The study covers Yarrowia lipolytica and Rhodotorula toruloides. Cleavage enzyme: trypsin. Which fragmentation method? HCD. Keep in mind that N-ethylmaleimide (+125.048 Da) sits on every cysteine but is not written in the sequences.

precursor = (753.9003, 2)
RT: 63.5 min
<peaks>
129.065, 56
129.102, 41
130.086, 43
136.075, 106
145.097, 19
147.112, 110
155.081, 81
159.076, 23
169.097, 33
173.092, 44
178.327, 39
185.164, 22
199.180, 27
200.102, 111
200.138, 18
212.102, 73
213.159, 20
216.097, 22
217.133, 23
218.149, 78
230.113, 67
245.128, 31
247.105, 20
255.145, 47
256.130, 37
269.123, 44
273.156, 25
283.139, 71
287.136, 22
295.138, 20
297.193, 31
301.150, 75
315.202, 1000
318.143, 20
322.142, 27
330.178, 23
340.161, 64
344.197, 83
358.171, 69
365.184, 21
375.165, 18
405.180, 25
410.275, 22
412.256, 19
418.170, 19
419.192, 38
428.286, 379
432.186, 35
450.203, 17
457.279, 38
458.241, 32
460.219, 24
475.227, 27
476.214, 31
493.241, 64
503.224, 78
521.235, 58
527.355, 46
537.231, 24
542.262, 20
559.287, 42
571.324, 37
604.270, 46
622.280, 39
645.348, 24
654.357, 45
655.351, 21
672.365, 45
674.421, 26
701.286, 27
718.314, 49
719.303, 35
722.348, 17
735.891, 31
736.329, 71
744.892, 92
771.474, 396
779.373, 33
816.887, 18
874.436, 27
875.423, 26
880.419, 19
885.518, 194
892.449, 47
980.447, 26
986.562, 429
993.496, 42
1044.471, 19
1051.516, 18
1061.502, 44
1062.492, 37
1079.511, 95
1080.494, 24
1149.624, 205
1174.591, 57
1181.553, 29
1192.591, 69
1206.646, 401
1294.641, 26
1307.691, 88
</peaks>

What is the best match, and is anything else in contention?
AGATGYTNPFVIPAK
Confidence: near certain

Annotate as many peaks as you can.
129.065 b_2, 129.102 y_1-H2O, 130.086 y_1-NH3, 136.075 imm(Y), 145.097 int AT-CO, 147.112 y_1, 155.081 int AT-H2O, 159.076 int TG, 169.097 int PA, 173.092 int AT, 185.164 int VI-CO, 200.102 b_3, 200.138 y_2-H2O, 212.102 int NP, 213.159 int VI, 216.097 int TN, 217.133 int PF-CO, 218.149 y_2, 230.113 int GAT, 245.128 int PF, 273.156 a_4, 283.139 b_4-H2O, 287.136 int GATG, 297.193 y_3-H2O, 301.150 b_4, 315.202 y_3, 330.178 a_5, 340.161 b_5-H2O, 344.197 int PFV, 358.171 b_5, 410.275 y_4-H2O, 428.286 y_4, 457.279 int PFVI, 458.241 int NPFV, 460.219 int TNPF, 476.214 int YTNP, 493.241 a_6, 503.224 b_6-H2O, 521.235 b_6, 527.355 y_5, 604.270 b_7-H2O, 622.280 b_7, 645.348 y_12-H2O^2, 654.357 y_12^2, 674.421 y_6, 718.314 b_8-H2O, 719.303 b_8-NH3, 736.329 b_8, 744.892 prec-H2O^2, 771.474 y_7, 885.518 y_8, 980.447 b_10, 986.562 y_9, 1051.516 a_11, 1061.502 b_11-H2O, 1062.492 b_11-NH3, 1079.511 b_11, 1149.624 y_10, 1174.591 b_12-H2O, 1192.591 b_12, 1206.646 y_11, 1307.691 y_12

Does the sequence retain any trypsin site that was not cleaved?
None were missed.